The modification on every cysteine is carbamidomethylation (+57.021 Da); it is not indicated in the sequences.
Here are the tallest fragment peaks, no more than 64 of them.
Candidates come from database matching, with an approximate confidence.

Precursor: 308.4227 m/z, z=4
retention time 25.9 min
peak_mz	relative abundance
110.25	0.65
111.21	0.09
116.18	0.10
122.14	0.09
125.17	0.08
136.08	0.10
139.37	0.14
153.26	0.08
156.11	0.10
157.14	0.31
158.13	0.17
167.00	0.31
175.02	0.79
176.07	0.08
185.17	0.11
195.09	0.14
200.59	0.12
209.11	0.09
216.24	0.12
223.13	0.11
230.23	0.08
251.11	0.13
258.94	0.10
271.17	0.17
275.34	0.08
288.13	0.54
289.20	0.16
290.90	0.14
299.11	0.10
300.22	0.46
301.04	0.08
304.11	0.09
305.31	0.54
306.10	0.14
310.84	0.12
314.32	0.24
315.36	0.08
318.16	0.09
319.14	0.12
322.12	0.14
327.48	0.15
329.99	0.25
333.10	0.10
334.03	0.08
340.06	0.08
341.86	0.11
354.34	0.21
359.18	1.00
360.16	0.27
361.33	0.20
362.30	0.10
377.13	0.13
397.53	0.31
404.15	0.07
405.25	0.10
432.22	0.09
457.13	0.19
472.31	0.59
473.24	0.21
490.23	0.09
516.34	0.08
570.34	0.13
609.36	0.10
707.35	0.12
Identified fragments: y3+ at 359.18, y1+ at 175.02, immonium H at 110.25, y4+ at 472.31, y5++ at 305.31, y2+ at 288.13, y7++ at 397.53, y1-H2O+ at 157.14, y3+ isotope at 360.16, y4+ isotope at 473.24, y2-NH3+ at 271.17, y5+ at 609.36, prec-H2O++++ at 304.11
Best match: NEGHALHLALR [99%]
Modifications: none
Monoisotopic mass: 1229.6629 Da
Error: -1.0 ppm
Matched intensity: 46%
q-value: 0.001
Order not fixed by the main ion series: N1-H4, A5-L6

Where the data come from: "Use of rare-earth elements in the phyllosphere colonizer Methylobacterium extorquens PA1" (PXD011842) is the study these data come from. In terms of species, the sample is from Methylorubrum extorquens PA1. Recorded for this sample: strain: PA1; material: bacterial cells; setting: in planta (Arabidopsis thaliana phyllosphere). Digestion protease: trypsin. MS instrument: Orbitrap Fusion | fragmentation: HCD. The fragment scans are low resolution (about ±0.5 m/z).